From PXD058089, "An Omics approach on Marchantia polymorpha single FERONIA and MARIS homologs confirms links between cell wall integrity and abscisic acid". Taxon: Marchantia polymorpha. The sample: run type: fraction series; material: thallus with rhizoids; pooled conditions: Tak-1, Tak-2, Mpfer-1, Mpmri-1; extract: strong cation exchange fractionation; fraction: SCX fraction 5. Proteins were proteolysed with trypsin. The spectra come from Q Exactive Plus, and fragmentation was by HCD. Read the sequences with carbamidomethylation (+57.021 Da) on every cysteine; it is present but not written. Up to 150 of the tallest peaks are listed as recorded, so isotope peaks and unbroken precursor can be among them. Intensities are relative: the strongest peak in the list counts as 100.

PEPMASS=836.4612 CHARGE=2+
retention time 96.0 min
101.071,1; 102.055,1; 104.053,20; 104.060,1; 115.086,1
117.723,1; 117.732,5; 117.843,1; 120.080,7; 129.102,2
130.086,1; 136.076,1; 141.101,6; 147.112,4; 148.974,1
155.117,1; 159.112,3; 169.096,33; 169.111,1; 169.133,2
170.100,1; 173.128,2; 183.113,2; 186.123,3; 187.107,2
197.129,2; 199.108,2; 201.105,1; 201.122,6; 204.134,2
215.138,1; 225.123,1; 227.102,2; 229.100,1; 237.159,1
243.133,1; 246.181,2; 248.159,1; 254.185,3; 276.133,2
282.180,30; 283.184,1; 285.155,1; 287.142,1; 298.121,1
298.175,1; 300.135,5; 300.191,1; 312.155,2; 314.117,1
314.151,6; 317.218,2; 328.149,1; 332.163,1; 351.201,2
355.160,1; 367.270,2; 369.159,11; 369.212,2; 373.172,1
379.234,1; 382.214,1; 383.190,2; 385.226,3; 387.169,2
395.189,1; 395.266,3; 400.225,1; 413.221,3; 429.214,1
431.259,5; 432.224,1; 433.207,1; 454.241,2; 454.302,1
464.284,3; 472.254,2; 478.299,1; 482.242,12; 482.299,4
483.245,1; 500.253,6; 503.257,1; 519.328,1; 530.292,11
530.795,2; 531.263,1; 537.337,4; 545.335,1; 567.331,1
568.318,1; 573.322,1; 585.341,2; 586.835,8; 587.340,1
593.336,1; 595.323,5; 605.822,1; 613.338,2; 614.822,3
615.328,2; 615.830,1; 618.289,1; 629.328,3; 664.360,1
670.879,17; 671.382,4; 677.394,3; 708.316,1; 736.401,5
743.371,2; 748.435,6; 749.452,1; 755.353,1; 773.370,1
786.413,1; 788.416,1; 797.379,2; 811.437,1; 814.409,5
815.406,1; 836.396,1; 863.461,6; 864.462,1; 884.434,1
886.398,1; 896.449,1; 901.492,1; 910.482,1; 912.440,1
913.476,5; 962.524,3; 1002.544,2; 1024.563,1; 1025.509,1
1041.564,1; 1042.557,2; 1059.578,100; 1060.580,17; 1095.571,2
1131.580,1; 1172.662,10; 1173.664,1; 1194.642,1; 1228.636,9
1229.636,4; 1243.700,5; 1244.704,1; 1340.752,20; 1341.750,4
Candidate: LSMPALPVDAFVNAVK
Posterior probability: 0.99
Not ruled out: none
Error: +0.8 ppm
Explained intensity: 74%
Cleavages seen: 13 of 15
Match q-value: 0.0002
Source protein: Branched-chain-amino-acid aminotransferase (AXG93_3719s1140, A0A176VQ00)
Species: Marchantia polymorpha
Measured neutral mass: 1670.908 Da
Residues whose order the peaks leave open: L1-S2, F11-V12
Interpreted peaks:
Imm-M 104.053
Imm-F 120.080
y1-H2O 129.102
y1-NH3 130.086
int(PA-CO) 141.101
y1 147.112
int(PA) 169.096
int(PV-CO) 169.133
int(PA) iso1 170.100
a2 173.128
b2-H2O 183.113
int(PV) 197.129
int(MP-CO) 201.105
b2 201.122
int(MP) 229.100
y2 246.181
int(PAL) 282.180
int(PAL) iso1 283.184
int(VNA) 285.155
int(MPA) 300.135
y3-NH3 300.191
int(PVD) 312.155
b3-H2O 314.151
y3 317.218
b3 332.163
int(PALP) 379.234
int(PVDA) 383.190
int(SMPA) 387.169
int(MPAL) 413.221
b4 429.214
y4 431.259
int(AFVN) 432.224
int(VDAF) 433.207
a5 472.254
int(PALPV) 478.299
b5-H2O 482.242
b5-H2O iso1 483.245
b5 500.253
y10++ 530.292
y10++ iso1 530.795
a6 585.341
y11++ 586.835
y11++ iso1 587.340
b6-H2O 595.323
b6 613.338
int(PVDAFV) 629.328
y13++ 670.879
y13++ iso1 671.382
y6 677.394
y14++ 736.401
y7 748.435
y8 863.461
y8 iso1 864.462
y9 962.524
y10-H2O 1041.564
y10-NH3 1042.557
y10 1059.578
y10 iso1 1060.580
y11 1172.662
y11 iso1 1173.664
y12 1243.700
y12 iso1 1244.704
y13 1340.752
y13 iso1 1341.750